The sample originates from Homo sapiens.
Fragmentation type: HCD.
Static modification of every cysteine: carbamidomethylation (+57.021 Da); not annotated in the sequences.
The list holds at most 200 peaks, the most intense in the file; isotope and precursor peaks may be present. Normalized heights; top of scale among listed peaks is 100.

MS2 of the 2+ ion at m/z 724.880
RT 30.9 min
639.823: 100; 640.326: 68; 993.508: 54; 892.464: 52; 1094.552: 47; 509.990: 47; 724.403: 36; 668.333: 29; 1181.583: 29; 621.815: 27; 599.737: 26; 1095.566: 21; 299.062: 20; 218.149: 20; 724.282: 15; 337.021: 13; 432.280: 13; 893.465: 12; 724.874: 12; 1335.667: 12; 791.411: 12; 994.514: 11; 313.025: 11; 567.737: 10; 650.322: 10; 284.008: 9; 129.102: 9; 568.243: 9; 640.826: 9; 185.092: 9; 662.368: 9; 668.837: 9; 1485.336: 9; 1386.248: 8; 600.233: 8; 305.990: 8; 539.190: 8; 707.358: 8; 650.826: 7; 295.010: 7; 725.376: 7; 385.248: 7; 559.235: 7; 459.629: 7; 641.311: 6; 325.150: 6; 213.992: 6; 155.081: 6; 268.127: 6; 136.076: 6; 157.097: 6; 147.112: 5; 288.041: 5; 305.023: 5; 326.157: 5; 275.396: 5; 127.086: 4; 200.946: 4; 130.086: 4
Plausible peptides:
- IGPSTTTETETIAK: 0.90
Modified residues: none
Chemical formula: C61H105N15O25
Intensity explained: 58%
Bonds covered: 11 of 13
Species: Homo sapiens
Residues the ladder does not order: T9-E10, T11-I12
Assignments: 147.112 y1, 218.149 y2, 432.280 y4, 662.368 y6, 791.411 y7, 892.464 y8, 993.508 y9, 1094.552 y10, 1181.583 y11, 639.823 y12++, 1335.667 y13, 668.333 y13++, 129.102 y1-H2O, 130.086 y1-NH3, 724.874 precursor++, 127.086 GP-CO internal, 155.081 GP internal, 157.097 PS-CO internal, 185.092 PS internal, 640.326 y12++ 13C, 640.826 y12++ 13C2, 668.837 y13++ 13C, 725.376 precursor++ 13C, 893.465 y8 13C, 994.514 y9 13C